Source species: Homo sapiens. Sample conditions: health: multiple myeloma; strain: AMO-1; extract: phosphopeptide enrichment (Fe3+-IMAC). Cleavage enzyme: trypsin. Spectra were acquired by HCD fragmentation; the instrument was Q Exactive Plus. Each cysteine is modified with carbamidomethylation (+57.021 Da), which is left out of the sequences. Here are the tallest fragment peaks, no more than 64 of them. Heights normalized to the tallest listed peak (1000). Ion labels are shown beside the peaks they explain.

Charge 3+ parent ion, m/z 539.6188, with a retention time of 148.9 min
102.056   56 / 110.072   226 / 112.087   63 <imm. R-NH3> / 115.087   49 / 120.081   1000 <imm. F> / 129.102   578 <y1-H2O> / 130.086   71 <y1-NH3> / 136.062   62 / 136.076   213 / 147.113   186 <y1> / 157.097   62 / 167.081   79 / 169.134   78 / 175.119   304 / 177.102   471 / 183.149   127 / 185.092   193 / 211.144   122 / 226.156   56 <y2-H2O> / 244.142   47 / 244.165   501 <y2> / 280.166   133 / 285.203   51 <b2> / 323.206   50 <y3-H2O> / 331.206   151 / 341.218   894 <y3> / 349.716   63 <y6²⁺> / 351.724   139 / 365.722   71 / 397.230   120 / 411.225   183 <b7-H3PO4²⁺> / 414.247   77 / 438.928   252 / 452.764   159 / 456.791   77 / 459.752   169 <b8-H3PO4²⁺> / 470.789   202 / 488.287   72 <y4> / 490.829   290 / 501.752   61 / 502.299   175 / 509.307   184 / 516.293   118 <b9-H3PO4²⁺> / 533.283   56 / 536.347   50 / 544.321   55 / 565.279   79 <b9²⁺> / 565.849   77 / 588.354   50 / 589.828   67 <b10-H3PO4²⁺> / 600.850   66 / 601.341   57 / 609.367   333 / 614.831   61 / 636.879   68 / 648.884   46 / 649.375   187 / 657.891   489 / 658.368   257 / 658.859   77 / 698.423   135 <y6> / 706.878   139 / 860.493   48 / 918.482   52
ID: RKPPCS[Phospho]LPLFPPK
Confidence in the match: confident, 99%
Modifications: phosphorylation on S6; Molecular formula: C72H118N19O19PS; Calculated monoisotopic mass: 1615.8310 Da; Error: +2.2 ppm; Explained intensity: 41%; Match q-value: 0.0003; Protein: CapZ-interacting protein (RCSD1, Q6JBY9); Residues: 45-57; Species: Homo sapiens; Order not shown by the fragments: R1-K2, P3-L7, P8-L9